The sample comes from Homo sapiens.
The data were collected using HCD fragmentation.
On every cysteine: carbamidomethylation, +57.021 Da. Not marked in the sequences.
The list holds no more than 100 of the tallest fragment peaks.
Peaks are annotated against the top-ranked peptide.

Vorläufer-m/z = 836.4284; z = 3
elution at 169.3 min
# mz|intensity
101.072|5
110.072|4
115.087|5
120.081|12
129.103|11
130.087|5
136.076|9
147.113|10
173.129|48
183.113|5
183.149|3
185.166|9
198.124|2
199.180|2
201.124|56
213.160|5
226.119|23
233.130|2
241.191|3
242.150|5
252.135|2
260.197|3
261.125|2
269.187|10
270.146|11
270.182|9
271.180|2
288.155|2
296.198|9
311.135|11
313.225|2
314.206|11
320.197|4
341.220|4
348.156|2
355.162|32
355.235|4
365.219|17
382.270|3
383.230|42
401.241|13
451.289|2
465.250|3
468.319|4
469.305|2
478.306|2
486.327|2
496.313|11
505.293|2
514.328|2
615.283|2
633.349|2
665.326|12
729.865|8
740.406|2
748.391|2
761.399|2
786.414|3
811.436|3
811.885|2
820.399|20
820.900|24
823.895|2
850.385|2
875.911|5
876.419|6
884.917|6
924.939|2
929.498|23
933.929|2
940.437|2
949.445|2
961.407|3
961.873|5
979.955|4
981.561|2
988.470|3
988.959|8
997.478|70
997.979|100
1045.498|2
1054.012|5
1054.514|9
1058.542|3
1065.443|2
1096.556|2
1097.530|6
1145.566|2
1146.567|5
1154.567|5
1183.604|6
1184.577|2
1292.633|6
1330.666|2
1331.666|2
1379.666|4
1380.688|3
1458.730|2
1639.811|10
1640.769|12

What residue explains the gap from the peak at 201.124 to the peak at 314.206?
Difference 113.082, in line with leucine or isoleucine (L/I) (residue mass 113.084).

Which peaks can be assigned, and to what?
{"imm. Q": 101.072, "imm. F": 120.081, "y1-H2O": 129.103, "y1-NH3": 130.087, "imm. Y": 136.076, "y1": 147.113, "a2": 173.129, "b2-H2O": 183.113, "internal-PQ-CO": 198.124, "b2": 201.124, "internal-PQ": 226.119, "internal-PY-CO": 233.130, "internal-PY": 261.125, "b3-H2O": 296.198, "b3": 314.206, "internal-PYS": 348.156, "internal-PQE": 355.162, "b4-H2O": 383.230, "b4": 401.241, "y8++": 465.250, "a5": 486.327, "b5-H2O": 496.313, "y4": 505.293, "b5": 514.328, "y5": 633.349, "y6": 761.399, "y14-NH3++": 811.885, "y14++": 820.399, "y14++ 13C": 820.900, "y15-H2O++": 875.911, "y15-NH3++": 876.419, "y15++": 884.917, "y8": 929.498, "y16-NH3++": 940.437, "y17-H2O++": 988.470, "y17-NH3++": 988.959, "y17++": 997.478, "y17++ 13C": 997.979, "y18-NH3++": 1045.498, "y18++": 1054.012, "y18++ 13C": 1054.514, "y9": 1058.542, "y19++": 1097.530, "y10": 1145.566, "y11": 1292.633, "y12": 1379.666, "y14": 1639.811}

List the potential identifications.
1) SLLSLPQEPYSFSEPAQQAMRK	0.99

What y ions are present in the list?
y1, y4, y5, y6, y8, y9, y10, y11, y12, y14, y15, y17, y18 and y19.

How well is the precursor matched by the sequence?
Error in ppm: +4.3 (calculated m/z 836.4248).

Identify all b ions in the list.
b2, b3, b4 and b5.

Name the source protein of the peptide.
Lysosomal alpha-glucosidase (GAA, P10253), residues 676 to 697.